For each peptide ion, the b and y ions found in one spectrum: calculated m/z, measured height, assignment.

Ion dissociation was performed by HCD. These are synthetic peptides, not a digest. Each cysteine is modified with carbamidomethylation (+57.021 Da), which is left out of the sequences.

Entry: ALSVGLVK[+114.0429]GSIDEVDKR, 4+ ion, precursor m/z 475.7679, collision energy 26
* 152.111 (1) y2²⁺
* 175.119 (1) y1
* 185.128 (18) b2
* 272.160 (4) b3
* 303.214 (10) y2
* 323.680 (3) y5²⁺
* 381.193 (2) y6²⁺
* 418.241 (3) y3
* 420.890 (10) y10³⁺
* 437.735 (2) y7²⁺
* 453.912 (9) y11³⁺
* 481.251 (3) y8²⁺
* 491.607 (6) y12³⁺
* 509.762 (31) y9²⁺
* 510.614 (21) y13³⁺
* 517.309 (2) y4
* 541.334 (2) b6
* 543.637 (12) y14³⁺
* 572.648 (38) y15³⁺
* 610.342 (6) y16³⁺
* 630.831 (28) y10²⁺
* 646.352 (4) y5
* 680.365 (30) y11²⁺
* 736.907 (9) y12²⁺
* 761.379 (6) y6
* 765.418 (100) y13²⁺
* 814.952 (4) y14²⁺
* 858.468 (2) y15²⁺
* 874.463 (1) y7
* 961.495 (1) y8
* 1018.516 (5) y9

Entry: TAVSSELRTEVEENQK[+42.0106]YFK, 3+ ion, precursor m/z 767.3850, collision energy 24
* 147.113 (4) y1
* 173.092 (31) b2
* 272.160 (10) b3
* 294.181 (3) y2
* 457.245 (3) y3
* 537.775 (1) b10²⁺
* 627.350 (2) y4
* 651.830 (1) b12²⁺
* 806.902 (4) y12²⁺
* 863.444 (10) y13²⁺
* 869.452 (4) y6
* 922.455 (2) b16²⁺
* 927.965 (9) y14²⁺
* 971.481 (26) y15²⁺
* 998.494 (6) y7
* 1014.997 (100) y16²⁺
* 1064.531 (79) y17²⁺
* 1074.543 (4) b10
* 1100.050 (6) y18²⁺
* 1127.537 (3) y8
* 1226.605 (2) y9

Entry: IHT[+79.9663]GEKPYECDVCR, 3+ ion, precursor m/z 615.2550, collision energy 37
* 175.119 (16) y1
* 251.150 (54) b2
* 335.150 (8) y2
* 434.218 (34) y3
* 549.245 (16) y4
* 549.721 (19) y8²⁺
* 613.768 (19) y9²⁺
* 618.228 (4) b5
* 706.800 (8) y11²⁺
* 709.276 (46) y5
* 838.318 (42) y6
* 1001.382 (32) y7
* 1098.434 (100) y8
* 1226.529 (6) y9

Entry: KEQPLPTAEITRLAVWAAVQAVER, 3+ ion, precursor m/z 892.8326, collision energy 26
* 386.203 (28) b3
* 596.340 (11) b5
* 772.431 (6) y7
* 824.475 (11) b15²⁺
* 1029.548 (11) y9
* 1041.079 (56) y19²⁺
* 1146.147 (100) y21²⁺
* 1210.176 (11) y22²⁺
* 1274.698 (17) y23²⁺